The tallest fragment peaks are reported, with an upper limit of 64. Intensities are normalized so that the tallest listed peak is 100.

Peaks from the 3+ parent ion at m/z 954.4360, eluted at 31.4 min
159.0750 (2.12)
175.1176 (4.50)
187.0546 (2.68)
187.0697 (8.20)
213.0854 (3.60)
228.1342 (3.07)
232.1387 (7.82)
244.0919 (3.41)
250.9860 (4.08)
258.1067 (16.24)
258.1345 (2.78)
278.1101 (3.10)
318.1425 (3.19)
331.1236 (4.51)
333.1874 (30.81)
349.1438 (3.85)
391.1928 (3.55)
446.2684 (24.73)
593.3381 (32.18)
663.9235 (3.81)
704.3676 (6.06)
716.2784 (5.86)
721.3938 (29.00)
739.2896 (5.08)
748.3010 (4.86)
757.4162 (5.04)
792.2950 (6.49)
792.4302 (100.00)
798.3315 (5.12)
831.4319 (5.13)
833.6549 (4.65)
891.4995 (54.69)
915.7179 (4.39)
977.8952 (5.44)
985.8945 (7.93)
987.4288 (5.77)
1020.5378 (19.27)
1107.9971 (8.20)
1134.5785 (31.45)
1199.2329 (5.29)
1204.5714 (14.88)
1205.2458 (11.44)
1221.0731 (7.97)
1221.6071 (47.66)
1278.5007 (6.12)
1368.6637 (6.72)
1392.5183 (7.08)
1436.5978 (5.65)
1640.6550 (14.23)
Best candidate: EAYNLFEHNC[+57.0215]NTFSNEVAQFLTGR (confidence 99%)
Mods: carbamidomethylation on C10 | Monoisotopic mass: 2860.2875 Da | Precursor error: -0.5 ppm | From protein: Desumoylating isopeptidase 1 (DESI1, Q6ICB0) | Residues: 99-122 | Order not fixed by the main ion series: E1-C10, N11-T12
What each peak is: 175.1176 (y1+), 232.1387 (y2+), 333.1874 (y3+), 446.2684 (y4+), 593.3381 (y5+), 721.3938 (y6+), 792.4302 (y7+), 891.4995 (y8+), 1020.5378 (y9+), 1134.5785 (y10+), 1221.6071 (y11+), 1368.6637 (y12+), 1278.5007 (b10+), 1640.6550 (b13+), 985.8945 (b16++), 704.3676 (y6-NH3+), 1204.5714 (y11-NH3+), 159.0750 (int. TG), 228.1342 (int. NL), 244.0919 (int. NE), 278.1101 (int. YN), 331.1236 (int. SNE), 391.1928 (int. YNL)

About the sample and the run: Organism of origin: Homo sapiens. Sample conditions: strain: HEK293T; material: virus-like particles; genotype: GAG-TANK bait. Spectra were acquired by HCD fragmentation.